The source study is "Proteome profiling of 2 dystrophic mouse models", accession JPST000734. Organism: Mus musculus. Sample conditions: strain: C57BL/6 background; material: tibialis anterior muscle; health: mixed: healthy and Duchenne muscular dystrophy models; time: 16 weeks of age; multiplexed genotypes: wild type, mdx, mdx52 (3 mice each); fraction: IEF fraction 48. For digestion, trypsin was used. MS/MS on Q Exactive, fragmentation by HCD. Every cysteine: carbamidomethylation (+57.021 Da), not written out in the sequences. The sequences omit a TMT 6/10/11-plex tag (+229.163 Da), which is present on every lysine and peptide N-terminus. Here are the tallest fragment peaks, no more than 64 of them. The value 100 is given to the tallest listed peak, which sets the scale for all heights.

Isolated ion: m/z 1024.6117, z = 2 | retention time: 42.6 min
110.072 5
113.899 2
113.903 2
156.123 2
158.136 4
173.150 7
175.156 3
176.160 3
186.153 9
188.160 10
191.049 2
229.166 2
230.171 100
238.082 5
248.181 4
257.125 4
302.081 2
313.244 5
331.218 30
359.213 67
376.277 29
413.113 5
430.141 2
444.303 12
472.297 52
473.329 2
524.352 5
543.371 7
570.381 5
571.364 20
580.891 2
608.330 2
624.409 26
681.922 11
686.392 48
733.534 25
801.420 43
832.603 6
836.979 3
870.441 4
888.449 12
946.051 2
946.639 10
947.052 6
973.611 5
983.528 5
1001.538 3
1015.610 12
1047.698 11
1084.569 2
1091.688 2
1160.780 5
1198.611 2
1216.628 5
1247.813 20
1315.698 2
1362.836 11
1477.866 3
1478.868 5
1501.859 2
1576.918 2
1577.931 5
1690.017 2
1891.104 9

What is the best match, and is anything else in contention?
ELVDDSITNVKK
Match probability: 0.99

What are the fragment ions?
376.277 [y1 +K], 733.534 [y2 +K], 832.603 [y3 +V], 946.639 [y4 +N], 1047.698 [y5 +T], 1160.780 [y6 +I], 580.891 [y6^2], 1247.813 [y7 +S], 624.409 [y7^2], 1362.836 [y8 +D], 681.922 [y8^2], 1477.866 [y9 +D], 1690.017 [y11 +LV], 359.213 [b1 +E], 472.297 [b2 +L], 571.364 [b3 +V], 686.392 [b4 +D], 801.420 [b5 +D], 888.449 [b6 +S], 1001.538 [b7 +I], 1216.628 [b9 +TN], 1315.698 [b10 +V], 836.979 [b11^2 +K], 870.441 [b6-18], 983.528 [b7-18], 1084.569 [b8-18], 1198.611 [b9-18], 331.218 [a1], 444.303 [a2], 543.371 [a3], 1015.610 [precursor-18^2], 230.171 [whole tag]

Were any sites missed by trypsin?
Number missed: 1, directly after K11.

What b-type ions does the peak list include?
b1, b2, b3, b4, b5, b6, b7, b9, b10 and b11.

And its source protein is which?
Protein-L-isoaspartate(D-aspartate) O-methyltransferase (Pcmt1, P23506), residues 114 to 125.